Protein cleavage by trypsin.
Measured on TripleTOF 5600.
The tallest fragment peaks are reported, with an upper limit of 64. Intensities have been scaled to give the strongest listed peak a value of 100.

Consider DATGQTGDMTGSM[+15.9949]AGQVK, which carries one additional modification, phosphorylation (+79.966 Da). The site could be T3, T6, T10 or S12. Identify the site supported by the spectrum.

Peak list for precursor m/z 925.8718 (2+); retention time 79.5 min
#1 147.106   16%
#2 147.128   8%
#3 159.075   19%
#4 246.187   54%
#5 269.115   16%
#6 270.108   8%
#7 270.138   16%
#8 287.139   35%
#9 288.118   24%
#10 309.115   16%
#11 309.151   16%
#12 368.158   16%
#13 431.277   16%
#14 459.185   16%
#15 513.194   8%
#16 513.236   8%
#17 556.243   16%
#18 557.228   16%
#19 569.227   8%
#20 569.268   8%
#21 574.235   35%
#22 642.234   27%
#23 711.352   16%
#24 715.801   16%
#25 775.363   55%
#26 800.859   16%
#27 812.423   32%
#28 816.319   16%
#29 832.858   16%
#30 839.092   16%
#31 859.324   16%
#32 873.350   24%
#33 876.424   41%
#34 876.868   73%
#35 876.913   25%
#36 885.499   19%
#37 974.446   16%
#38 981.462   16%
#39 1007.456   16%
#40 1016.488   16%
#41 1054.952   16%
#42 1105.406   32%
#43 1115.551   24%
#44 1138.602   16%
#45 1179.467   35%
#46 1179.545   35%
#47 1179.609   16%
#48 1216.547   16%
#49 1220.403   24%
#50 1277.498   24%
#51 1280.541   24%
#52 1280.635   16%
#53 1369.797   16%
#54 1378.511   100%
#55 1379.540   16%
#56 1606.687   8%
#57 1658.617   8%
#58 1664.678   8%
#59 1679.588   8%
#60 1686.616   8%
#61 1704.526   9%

With the modification on S12 there is a fit to y7 at 816.319 and y8 at 873.350; with it on T10 there is not. Placement on S12 fits b6 at 574.235, y8 at 873.350 and y12 at 1277.498; placement on T6 does not. When tested against b3 at 288.118, b6 at 574.235 and y13 at 1378.511, the placement at S12 holds and the placement at T3 does not. The modification resides on S12; written in full, DATGQTGDMTGS[+79.9663]M[+15.9949]AGQVK.

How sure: confident
Peak annotations:
ion	m/z
a2	159.075
b3-H2O	270.108
b3	288.118
b6-H2O	556.243
b6-NH3	557.228
b6	574.235
y8-H3PO4	775.363
y7	816.319
b9-H2O	859.324
y8	873.350
y9-H3PO4	876.424
parent-H3PO4++	876.868
y10-H3PO4	1007.456
y12	1277.498
y13-H3PO4	1280.541
y13	1378.511
b15-H3PO4	1379.540
y16	1664.678
b17-H2O	1686.616